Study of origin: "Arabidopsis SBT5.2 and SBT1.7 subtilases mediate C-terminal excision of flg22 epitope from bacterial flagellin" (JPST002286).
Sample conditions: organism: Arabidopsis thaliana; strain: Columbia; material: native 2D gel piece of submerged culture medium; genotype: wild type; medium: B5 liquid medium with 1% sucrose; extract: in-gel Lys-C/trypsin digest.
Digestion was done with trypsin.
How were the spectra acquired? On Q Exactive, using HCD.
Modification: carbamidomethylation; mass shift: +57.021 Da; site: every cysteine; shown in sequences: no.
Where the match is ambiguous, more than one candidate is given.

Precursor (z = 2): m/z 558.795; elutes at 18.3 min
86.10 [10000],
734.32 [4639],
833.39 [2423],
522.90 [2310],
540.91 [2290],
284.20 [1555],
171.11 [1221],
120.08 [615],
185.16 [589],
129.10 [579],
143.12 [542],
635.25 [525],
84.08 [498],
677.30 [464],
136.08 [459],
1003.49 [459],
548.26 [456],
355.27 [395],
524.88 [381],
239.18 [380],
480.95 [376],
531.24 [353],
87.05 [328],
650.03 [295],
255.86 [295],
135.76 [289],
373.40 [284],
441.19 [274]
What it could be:
1. LGIVGENCRV [high]
Mods: only the fixed ones
Molecular formula: C46H81N15O15S
Theoretical neutral mass: 1115.5757 Da
Intensity explained: 65%
Backbone bonds with an ion: 4 of 9
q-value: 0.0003
Neutral mass: 1115.575 Da
Labelled peaks:
m/z 548.26: y4
m/z 734.32: y6
m/z 833.39: y7
m/z 171.11: b2
m/z 284.20: b3
m/z 531.24: y4-NH3
m/z 143.12: a2
m/z 86.10: Imm-L/I
m/z 87.05: Imm-N